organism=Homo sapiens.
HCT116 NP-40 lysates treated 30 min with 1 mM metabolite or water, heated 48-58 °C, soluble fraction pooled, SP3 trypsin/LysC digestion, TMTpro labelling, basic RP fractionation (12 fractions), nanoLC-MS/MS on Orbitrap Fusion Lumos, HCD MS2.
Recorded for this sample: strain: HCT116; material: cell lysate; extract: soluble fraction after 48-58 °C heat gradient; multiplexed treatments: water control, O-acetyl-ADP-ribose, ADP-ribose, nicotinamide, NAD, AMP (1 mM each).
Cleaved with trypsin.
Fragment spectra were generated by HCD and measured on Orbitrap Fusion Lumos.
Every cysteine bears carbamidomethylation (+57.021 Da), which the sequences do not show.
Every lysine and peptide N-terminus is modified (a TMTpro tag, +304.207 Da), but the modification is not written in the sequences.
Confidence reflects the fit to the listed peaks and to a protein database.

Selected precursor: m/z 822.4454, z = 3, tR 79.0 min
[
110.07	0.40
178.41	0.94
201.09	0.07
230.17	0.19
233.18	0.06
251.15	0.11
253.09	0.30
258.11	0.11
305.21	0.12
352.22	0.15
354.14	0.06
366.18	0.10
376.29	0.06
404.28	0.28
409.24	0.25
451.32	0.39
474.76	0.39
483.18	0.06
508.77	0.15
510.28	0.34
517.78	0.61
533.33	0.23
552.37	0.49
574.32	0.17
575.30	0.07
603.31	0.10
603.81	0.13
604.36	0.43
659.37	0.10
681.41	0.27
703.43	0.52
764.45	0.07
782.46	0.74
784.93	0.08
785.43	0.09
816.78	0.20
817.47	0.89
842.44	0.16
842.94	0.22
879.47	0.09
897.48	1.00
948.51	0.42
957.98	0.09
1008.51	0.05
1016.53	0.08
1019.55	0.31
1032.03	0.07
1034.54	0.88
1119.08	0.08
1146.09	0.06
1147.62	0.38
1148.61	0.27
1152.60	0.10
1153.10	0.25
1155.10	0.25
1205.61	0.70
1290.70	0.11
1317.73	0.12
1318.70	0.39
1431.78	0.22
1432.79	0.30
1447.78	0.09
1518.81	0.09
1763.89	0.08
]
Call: VEAVNMAEGIIHDTETK (confident)
PTMs: only the fixed ones
Chemical formula: C94[13C]14H179N23[15N]4O35S
Mass error: +0.6 ppm
Share of listed intensity explained: 75%
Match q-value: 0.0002
Organism: Homo sapiens
Neutral mass: 2464.314 Da
Order not fixed by the main ion series: none
Matched peaks:
ion	m/z
y1 +K	451.32
y2 +T	552.37
y3 +E	681.41
y4 +T	782.46
y5 +D	897.48
y6 +H	1034.54
y6^2+	517.78
y7 +I	1147.62
y7^2+	574.32
y9 +GI	1317.73
y9^2+	659.37
b1 +V	404.28
b2 +E	533.33
b3 +A	604.36
b4 +V	703.43
b5 +N	817.47
b6 +M	948.51
b7 +A	1019.55
b9 +EG	1205.61
b10 +I	1318.70
b11 +I	1431.78
b12^2+ +H	784.93
b13^2+ +D	842.44
y4-18	764.45
y5-18	879.47
y6-18	1016.53
y6-18^2+	508.77
a1	376.29
a10	1290.70
p-17^3+	816.78
internal-EA	201.09
internal-IH	251.15
internal-HD	253.09
internal-AEG	258.11
internal-HDT	354.14
internal-IHD	366.18
internal-HDTE	483.18
immonium H	110.07
intact tag	305.21
b12^2+ M+1	785.43
b13^2+ M+1	842.94
b11 M+1	1432.79